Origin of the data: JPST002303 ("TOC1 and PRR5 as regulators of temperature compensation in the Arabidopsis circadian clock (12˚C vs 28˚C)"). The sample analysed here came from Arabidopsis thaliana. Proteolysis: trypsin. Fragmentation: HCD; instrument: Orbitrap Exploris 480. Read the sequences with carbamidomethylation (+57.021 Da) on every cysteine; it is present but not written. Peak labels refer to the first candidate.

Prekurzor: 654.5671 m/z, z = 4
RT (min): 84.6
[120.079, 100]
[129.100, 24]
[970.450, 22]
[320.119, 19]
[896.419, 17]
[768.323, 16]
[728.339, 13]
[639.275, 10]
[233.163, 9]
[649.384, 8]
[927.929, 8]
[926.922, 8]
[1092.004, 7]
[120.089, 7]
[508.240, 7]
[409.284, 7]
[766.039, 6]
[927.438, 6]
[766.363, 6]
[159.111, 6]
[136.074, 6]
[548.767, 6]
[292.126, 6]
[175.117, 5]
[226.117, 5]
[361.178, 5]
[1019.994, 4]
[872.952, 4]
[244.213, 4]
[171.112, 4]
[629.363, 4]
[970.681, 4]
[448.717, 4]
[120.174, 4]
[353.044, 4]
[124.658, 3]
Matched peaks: 120.079 [imm F], 970.450 [y17++], 320.119 [b3], 896.419 [y7], 768.323 [y6], 728.339 [y20+++], 639.275 [y5], 926.922 [y16++], 1092.004 [y20++], 508.240 [y4], 766.039 [y21+++], 548.767 [y9++], 292.126 [a3], 175.117 [y1], 361.178 [y3], 1019.994 [y18++], 171.112 [internal-LG], 448.717 [y7++]
Proposed sequence: DGFLGSVSGLGREEDTVKEMFGER (probable)
Modifications: none; Elemental formula: C111H175N31O40S; Theoretical neutral mass: 2614.2333 Da; Residues the ladder does not order: D1-F3, G5-S6, G9-D15, T16-V17, G22-E23